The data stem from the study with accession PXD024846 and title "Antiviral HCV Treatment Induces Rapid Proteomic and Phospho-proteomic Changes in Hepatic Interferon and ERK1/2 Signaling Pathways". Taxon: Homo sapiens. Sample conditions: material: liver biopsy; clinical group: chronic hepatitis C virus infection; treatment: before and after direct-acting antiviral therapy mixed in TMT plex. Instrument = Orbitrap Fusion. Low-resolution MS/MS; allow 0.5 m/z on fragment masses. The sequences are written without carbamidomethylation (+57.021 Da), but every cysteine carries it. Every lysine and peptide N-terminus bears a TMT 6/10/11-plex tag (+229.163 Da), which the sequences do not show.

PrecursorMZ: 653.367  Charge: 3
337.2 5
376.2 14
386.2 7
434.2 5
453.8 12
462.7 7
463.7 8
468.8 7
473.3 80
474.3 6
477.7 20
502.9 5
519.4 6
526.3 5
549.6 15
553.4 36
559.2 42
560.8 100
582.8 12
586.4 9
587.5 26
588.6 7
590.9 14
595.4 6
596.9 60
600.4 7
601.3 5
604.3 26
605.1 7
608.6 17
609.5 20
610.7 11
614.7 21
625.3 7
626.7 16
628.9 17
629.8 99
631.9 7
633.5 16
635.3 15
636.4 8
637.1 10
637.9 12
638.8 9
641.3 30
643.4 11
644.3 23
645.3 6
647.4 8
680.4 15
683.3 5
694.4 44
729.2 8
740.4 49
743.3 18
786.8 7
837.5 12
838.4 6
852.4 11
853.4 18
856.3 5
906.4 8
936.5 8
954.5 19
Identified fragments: 560.8 b9-H3PO4++ | 473.3 y2+ | 740.4 y5+ | 694.4 b12-H3PO4++ | 477.7 b7++ | 609.5 b10-H3PO4++ or b9++ | 954.5 b7+ | 743.3 b12++ or b13-H3PO4++ | 376.2 y1+ | 453.8 y7-H3PO4++ | 637.9 b11-H3PO4++ | 643.4 y4+ | 586.4 y3+ | 906.4 y7-H3PO4+ | 936.5 b7-H2O+ | 786.8 y13++ | 386.2 b1+ | 474.3 y2+ iso1 | 502.9 y7++ | 526.3 b8++ | 683.3 b4+ | 434.2 b6++
Hits: {"RPSLPSSPS(ph)PGLPK": "very likely, 95%"}
Molecular formula: C79[13C]8H147N20[15N]2O26P; Monoisotopic mass: 1957.0804 Da; Share of listed intensity explained: 40%; Protein: Transforming growth factor beta-1-induced transcript 1 protein (TGFB1I1, O43294); Location: 135-148; Order not fixed by the main ion series: P2-L4, P5-S6